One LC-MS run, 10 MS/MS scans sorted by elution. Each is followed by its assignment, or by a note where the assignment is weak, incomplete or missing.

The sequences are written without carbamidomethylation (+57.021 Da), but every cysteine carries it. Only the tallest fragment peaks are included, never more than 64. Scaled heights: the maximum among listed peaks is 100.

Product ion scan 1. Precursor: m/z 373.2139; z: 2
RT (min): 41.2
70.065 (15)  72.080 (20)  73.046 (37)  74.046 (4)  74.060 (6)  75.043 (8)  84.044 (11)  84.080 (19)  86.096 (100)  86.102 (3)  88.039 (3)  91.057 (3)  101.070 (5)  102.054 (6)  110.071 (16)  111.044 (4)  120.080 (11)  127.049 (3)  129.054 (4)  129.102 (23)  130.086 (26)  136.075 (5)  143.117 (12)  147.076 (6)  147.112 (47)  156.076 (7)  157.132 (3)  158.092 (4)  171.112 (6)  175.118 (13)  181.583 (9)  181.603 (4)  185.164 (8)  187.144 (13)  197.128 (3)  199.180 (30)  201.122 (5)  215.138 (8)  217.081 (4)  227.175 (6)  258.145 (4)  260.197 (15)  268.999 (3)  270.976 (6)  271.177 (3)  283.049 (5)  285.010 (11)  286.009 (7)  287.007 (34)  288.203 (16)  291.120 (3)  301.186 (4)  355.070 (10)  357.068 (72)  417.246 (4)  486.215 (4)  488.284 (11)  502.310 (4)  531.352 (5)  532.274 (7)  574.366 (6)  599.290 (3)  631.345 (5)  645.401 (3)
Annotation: 175.12 (y1), 288.20 (y2), 417.25 (y3), 488.28 (y4), 301.19 (y5++), 258.15 (b3), 158.09 (y1-NH3), 271.18 (y2-NH3), 127.05 (b2-H2O), 84.04 (immonium E-H2O), 86.10 (immonium L/I), 102.05 (immonium E)
Sequences that fit:
- SGLAELR, probability 0.55
- TVAGELR, probability 0.25
Another sequence also explains some of the peaks.
Observed mass: 744.413 Da

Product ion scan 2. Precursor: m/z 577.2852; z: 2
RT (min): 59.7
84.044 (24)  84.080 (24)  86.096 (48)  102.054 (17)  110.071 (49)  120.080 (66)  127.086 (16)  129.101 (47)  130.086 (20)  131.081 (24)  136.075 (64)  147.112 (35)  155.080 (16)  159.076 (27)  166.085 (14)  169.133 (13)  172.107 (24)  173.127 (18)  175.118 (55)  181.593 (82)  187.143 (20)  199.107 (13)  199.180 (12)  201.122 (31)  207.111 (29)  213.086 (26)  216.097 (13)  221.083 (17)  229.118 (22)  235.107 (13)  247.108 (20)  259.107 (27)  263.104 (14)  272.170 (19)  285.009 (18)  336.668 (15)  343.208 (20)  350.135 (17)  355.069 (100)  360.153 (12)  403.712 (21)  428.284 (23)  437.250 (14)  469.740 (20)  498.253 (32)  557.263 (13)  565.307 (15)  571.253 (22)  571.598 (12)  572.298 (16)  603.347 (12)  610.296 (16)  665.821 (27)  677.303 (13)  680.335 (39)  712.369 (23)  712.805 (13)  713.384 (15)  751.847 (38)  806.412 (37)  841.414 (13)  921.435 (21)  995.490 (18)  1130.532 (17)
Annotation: 175.12 (y1), 437.25 (y3), 565.31 (y4), 712.37 (y5), 841.41 (y6), 469.74 (y7++), 995.49 (y8), 498.25 (y8++), 159.08 (b2), 216.10 (b3), 921.44 (y7-NH3), 571.25 (b6-H2O), 131.08 (a2), 84.04 (immonium E-H2O), 102.05 (immonium E), 120.08 (immonium F), 136.08 (immonium Y)
Sequences that fit:
- SAGPEFQYVR, probability 0.99
Formula: C52H76N14O16 | Explained intensity: 29% | Bond coverage: 7 of 9 | Organism: Homo sapiens | Observed mass: 1152.556 Da | Order not fixed by the main ion series: S1-A2, Y8-V9

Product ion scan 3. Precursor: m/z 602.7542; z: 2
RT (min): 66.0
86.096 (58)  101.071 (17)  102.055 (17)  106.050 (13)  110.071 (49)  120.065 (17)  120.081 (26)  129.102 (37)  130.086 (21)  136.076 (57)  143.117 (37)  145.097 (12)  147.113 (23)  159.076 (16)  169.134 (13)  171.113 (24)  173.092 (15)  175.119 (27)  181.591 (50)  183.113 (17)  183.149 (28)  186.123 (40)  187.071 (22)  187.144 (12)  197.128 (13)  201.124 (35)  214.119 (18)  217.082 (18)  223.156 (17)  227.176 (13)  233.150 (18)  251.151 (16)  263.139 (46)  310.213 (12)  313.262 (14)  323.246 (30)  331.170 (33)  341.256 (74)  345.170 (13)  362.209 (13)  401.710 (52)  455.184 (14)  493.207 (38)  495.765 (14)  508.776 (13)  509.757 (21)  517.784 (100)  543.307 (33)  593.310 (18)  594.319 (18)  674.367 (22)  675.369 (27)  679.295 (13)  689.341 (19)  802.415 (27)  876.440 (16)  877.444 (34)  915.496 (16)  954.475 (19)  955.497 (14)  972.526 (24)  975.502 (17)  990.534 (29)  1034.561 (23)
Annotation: 106.05 (y1), 455.18 (y4), 173.09 (b2), 679.30 (b6), 217.08 (y2-H2O), 145.10 (a2), 102.06 (immonium E), 136.08 (immonium Y)
Sequences that fit:
- TAEYDVAYGES, probability 0.50
Observed mass: 1203.494 Da

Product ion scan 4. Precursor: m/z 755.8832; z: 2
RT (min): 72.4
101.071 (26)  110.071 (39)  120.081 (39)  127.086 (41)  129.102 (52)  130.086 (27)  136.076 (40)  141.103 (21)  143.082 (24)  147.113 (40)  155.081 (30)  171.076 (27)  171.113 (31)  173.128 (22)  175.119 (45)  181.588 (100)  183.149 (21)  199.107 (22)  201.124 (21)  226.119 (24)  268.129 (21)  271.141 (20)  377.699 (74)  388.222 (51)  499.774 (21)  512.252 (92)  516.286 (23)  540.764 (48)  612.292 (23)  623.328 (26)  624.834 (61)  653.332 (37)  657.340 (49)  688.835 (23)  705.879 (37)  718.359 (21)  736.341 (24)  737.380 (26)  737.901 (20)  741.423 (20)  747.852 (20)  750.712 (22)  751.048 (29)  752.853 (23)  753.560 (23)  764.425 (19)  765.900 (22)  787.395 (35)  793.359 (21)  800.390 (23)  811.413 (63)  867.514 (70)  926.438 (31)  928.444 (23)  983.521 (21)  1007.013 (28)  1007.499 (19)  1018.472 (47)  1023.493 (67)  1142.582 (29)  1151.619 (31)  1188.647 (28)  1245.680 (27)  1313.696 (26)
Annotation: no ion series assigned
Sequences that fit: unidentified
Observed mass: 1509.752 Da

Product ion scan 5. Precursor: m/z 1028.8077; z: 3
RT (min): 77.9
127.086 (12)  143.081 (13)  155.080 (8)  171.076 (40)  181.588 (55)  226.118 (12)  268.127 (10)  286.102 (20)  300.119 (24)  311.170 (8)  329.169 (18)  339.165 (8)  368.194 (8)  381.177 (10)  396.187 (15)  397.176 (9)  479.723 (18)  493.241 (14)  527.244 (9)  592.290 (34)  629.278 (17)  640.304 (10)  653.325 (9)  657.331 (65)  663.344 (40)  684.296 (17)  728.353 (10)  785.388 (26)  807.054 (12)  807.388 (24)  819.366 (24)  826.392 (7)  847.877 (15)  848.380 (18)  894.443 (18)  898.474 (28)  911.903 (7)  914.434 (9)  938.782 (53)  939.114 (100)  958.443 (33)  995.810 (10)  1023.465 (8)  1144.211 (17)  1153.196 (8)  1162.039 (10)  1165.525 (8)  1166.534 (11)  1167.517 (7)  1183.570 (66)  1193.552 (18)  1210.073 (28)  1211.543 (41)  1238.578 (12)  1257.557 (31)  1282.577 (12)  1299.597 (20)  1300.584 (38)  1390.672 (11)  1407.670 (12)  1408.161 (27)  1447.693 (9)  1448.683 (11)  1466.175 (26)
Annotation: 958.44 (y10), 479.72 (y10++), 1257.56 (y13), 629.28 (y13++), 819.37 (y17++), 847.88 (y18++), 911.90 (y19++), 1211.54 (y25++), 663.34 (b8), 1390.67 (b15), 1447.69 (b16), 894.44 (y10-CH4SO), 1193.55 (y13-CH4SO), 848.38 (y18++ iso1)
Sequences that fit:
- GLP(+15.99)GPPGAP(+15.99)GPQGFQGPPGEP(+15.99)GEP(+15.99)GASGPM(+15.99)GPR, probability 0.25
- GLP(+15.99)GPPGAP(+15.99)GPQGFQGPPGEP(+15.99)GEP(+15.99)GASGP(+15.99)MGPR, probability 0.05
The peaks do not settle the modification site.
Observed mass: 3083.401 Da

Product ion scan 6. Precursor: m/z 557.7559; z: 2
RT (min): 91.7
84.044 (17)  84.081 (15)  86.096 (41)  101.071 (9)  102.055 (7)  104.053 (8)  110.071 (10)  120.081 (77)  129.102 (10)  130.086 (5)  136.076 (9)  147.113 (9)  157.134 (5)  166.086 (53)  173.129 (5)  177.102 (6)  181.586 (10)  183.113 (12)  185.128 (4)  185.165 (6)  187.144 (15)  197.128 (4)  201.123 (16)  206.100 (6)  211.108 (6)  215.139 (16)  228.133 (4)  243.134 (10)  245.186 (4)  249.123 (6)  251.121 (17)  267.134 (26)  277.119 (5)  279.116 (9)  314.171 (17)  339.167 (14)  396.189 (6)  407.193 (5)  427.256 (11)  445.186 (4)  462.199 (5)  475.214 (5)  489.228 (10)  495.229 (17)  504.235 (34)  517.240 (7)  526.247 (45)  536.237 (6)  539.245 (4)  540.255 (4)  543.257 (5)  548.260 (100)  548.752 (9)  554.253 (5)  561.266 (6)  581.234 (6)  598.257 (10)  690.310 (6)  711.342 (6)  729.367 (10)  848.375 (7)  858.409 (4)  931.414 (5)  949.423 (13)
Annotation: 166.09 (y1), 267.13 (y2), 561.27 (b5), 690.31 (b6), 848.38 (b8), 949.42 (b9), 249.12 (y2-H2O), 407.19 (y4-H2O), 536.24 (y5-H2O), 211.11 (b2-H2O), 339.17 (b3-H2O), 396.19 (b4-H2O), 543.26 (b5-H2O), 931.41 (b9-H2O), 102.06 (a1), 201.12 (a2), 548.75 (parent-H2O++), 462.20 (internal-QGFE), 84.04 (immonium E-H2O), 101.07 (immonium Q), 120.08 (immonium F)
Sequences that fit:
- EVQGFESATF, probability 0.80
Observed mass: 1113.497 Da

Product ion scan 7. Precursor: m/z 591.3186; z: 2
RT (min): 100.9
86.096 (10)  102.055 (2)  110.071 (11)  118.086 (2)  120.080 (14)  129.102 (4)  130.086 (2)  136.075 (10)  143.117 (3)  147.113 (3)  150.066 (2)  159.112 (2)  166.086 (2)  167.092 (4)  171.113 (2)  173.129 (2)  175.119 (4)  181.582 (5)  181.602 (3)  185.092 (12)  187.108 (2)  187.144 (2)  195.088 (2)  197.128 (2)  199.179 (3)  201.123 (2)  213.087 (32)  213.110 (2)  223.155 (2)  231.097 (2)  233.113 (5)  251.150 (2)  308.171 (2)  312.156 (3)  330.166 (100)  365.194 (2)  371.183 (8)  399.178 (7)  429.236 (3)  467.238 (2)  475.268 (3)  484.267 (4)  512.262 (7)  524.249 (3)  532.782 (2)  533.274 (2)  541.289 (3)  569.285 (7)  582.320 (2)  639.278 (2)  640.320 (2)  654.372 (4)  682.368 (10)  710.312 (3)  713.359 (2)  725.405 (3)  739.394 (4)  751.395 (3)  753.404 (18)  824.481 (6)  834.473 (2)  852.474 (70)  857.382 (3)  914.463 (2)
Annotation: 118.09 (y1), 233.11 (y2), 330.17 (y3), 429.24 (y4), 399.18 (b4), 512.26 (b5), 569.29 (b6), 682.37 (b7), 753.40 (b8), 852.47 (b9), 475.27 (b10++), 532.78 (b11++), 312.16 (y3-H2O), 371.18 (a4), 484.27 (a5), 541.29 (a6), 654.37 (a7), 725.41 (a8), 824.48 (a9), 582.32 (parent-H2O++), 143.12 (internal-IG-CO), 167.09 (internal-GH-CO), 171.11 (internal-IG), 185.09 (internal-PD-CO), 195.09 (internal-GH), 197.13 (internal-VP), 213.09 (internal-PD), 223.16 (internal-HI-CO), 251.15 (internal-HI), 308.17 (internal-GHI), 365.19 (internal-GHIG), 86.10 (immonium L/I), 110.07 (immonium H), 120.08 (immonium F)
Sequences that fit:
- GFGHIGIAVPDV, probability 0.99
Formula: C55H84N14O15 | Explained intensity: 82% | Bond coverage: 8 of 11 | Organism: Homo sapiens | Observed mass: 1180.623 Da | Order not fixed by the main ion series: G1-H4

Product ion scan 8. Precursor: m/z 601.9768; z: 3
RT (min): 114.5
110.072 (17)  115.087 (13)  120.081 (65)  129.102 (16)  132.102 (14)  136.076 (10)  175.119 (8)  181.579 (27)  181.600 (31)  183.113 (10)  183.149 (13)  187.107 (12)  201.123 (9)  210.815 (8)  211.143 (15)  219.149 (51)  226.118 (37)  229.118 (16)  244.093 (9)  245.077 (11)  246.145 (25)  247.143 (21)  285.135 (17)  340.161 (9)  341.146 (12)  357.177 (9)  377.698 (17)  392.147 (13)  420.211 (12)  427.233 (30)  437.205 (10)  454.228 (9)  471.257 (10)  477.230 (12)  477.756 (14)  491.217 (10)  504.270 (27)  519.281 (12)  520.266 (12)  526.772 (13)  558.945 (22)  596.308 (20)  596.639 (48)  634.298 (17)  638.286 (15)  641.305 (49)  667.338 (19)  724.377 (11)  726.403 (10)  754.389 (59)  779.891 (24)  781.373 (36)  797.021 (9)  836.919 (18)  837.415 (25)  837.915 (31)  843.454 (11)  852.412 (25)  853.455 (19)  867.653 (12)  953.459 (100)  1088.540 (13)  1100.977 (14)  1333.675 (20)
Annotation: 132.10 (y1), 246.15 (y2), 471.26 (y4), 247.14 (b2), 491.22 (b4), 638.29 (b5), 1333.68 (b11), 667.34 (b11++), 779.89 (b13++), 836.92 (b14++), 229.12 (y2-NH3), 357.18 (y3-NH3), 454.23 (y4-NH3), 219.15 (a2), 596.31 (parent-NH3+++), 340.16 (internal-PQN), 392.15 (internal-FDE), 120.08 (immonium F), 837.42 (b14++ iso1), 837.92 (b14++ iso2)
Sequences that fit:
- VFDEFKPLVEEPQNL, probability 0.90
Formula: C84H126N18O26 | Explained intensity: 32% | Bond coverage: 6 of 14 | Organism: Homo sapiens | Observed mass: 1802.909 Da | Order not fixed by the main ion series: V1-F2, D3-E4, K6-E11, P12-Q13

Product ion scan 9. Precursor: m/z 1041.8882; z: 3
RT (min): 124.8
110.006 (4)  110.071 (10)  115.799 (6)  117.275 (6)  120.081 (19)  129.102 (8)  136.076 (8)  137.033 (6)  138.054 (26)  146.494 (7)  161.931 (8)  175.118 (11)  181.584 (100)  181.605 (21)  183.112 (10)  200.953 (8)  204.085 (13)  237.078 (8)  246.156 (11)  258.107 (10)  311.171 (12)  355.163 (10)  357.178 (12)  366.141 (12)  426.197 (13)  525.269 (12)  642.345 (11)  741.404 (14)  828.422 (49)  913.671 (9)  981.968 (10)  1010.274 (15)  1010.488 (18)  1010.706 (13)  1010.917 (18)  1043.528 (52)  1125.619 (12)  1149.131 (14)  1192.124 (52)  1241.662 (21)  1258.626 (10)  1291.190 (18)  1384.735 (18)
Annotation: 175.12 (y1), 246.16 (y2), 828.42 (y8), 1125.62 (y11), 1192.12 (y24++), 1241.66 (y25++), 1291.19 (y26++), 258.11 (b3), 357.18 (b4), 642.35 (b7), 741.40 (b8), 426.20 (b5-H2O), 525.27 (b6-H2O), 355.16 (internal-PGAE)
Sequences that fit:
- EGAVSVVVPTLDVAAPTVGVDLALPGAEVEAR + a sodium ion in place of a proton (+21.982 Da) (site open), probability 0.40
Observed mass: 3122.643 Da

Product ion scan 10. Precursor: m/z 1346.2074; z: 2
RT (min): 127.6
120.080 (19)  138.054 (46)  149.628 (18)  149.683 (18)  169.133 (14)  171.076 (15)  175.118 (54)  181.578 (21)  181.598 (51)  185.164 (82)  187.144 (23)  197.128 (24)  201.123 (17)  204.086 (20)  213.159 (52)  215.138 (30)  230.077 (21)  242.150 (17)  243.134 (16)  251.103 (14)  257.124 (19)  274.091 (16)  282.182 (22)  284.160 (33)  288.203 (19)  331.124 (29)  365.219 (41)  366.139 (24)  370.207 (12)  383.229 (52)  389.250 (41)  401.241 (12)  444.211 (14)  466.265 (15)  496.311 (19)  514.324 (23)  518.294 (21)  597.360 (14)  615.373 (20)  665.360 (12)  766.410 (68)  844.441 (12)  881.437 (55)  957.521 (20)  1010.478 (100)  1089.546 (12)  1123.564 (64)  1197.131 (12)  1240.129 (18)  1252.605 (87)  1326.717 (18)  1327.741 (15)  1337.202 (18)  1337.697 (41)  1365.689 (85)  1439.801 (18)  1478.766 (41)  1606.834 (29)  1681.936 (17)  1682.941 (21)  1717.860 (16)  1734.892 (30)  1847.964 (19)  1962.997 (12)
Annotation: 175.12 (y1), 288.20 (y2), 389.25 (y3), 518.29 (y4), 665.36 (y5), 766.41 (y6), 881.44 (y7), 1010.48 (y8), 1123.56 (y9), 1252.61 (y10), 1365.69 (y11), 1478.77 (y12), 1606.83 (y13), 1734.89 (y14), 1847.96 (y15), 1963.00 (y16), 1089.55 (y18++), 1240.13 (y21++), 213.16 (b2), 401.24 (b4), 514.32 (b5), 615.37 (b6), 844.44 (b8), 957.52 (b9), 1326.72 (b12), 1439.80 (b13), 1681.94 (b15), 1717.86 (y14-NH3), 282.18 (b3-H2O), 383.23 (b4-H2O), 496.31 (b5-H2O), 597.36 (b6-H2O), 185.16 (a2), 1337.20 (parent-H2O++), 1337.70 (parent-NH3++), 187.14 (internal-TI-CO), 197.13 (internal-TI-H2O), 201.12 (internal-IS), 215.14 (internal-TI), 230.08 (internal-NN(+0.98)), 242.15 (internal-IQ), 243.13 (internal-IE), 257.12 (internal-QQ), 331.12 (internal-TNN(+0.98)), 370.21 (internal-IQQ), 444.21 (internal-ITNN(+0.98)), 120.08 (immonium F), 1682.94 (b15 iso1)
Sequences that fit:
- VISTITNN(+0.98)IQQIIEIEDTFETLR, probability 0.95
Formula: C118H195N29O42 | Explained intensity: 80% | Bond coverage: 20 of 22 | Organism: Homo sapiens | Observed mass: 2690.400 Da | Order not fixed by the main ion series: V1-I2, S3-T4

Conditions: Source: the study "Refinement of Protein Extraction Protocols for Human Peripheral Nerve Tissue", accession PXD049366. This one is from Homo sapiens. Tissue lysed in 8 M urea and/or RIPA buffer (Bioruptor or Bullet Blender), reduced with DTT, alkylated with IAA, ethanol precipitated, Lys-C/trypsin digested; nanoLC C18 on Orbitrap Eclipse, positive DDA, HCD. Digestion enzyme: trypsin. Mass spectrometer: Orbitrap Eclipse. Fragmentation method: HCD.